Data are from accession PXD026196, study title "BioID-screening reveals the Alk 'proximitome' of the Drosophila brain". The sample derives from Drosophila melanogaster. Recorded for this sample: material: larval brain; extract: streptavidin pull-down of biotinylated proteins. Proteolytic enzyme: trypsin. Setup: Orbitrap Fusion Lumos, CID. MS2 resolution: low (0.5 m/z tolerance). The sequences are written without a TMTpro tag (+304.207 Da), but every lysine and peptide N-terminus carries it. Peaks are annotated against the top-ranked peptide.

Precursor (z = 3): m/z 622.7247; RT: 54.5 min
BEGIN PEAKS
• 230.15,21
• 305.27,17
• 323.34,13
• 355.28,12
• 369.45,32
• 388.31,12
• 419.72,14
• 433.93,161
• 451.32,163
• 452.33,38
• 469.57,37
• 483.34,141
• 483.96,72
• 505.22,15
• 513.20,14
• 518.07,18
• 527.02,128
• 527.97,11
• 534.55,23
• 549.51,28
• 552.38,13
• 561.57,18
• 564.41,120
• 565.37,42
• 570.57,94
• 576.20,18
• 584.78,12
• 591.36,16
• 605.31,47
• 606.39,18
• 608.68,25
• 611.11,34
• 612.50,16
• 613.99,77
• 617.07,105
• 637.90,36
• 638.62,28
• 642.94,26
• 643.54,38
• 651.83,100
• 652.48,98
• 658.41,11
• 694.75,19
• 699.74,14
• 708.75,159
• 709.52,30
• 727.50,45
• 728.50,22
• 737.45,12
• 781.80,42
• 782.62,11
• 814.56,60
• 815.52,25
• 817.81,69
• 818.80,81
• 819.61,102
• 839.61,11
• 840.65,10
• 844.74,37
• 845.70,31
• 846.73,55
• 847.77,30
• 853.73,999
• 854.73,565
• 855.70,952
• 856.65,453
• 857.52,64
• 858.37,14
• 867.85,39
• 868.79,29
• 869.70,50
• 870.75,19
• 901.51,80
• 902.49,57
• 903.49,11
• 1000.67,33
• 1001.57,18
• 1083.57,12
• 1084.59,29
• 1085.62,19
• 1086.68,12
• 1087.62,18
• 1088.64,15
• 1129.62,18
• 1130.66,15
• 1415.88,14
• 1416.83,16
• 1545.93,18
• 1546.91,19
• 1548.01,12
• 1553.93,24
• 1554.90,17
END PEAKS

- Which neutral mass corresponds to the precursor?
  The m/z less the proton mass (1.00728), all multiplied by 3, is 1865.152 Da.

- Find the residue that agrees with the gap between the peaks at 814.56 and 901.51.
  The step is 86.95; serine (S) has residue mass 87.03 and matches it.

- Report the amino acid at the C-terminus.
  Lysine, i.e. K.

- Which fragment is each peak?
  451.32 is y1 or y5++, 433.93 is b2++, 708.75 is b7++, 483.34 is b3++, 527.02 is b4++, 564.41 is y2, 617.07 is parent-H2O+++, 651.83 is b6++, 570.57 is b5++, 901.51 is y5, 814.56 is y4, 902.49 is y5 M+1, 727.50 is y3, 1000.67 is y6, 369.45 is b1++, 642.94 is b6-H2O++, 815.52 is y4 M+1, 728.50 is y3 M+1, 1001.57 is y6 M+1

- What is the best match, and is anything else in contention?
  KEVSSYIK (99%)

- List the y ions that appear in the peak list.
  y2, y3, y4, y5 and y6.

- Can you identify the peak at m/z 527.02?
  That peak, m/z 527.02, is b4++: the first 4 residues (KEVS), charge 2+.

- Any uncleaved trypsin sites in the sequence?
  Total missed: 1 (after K1).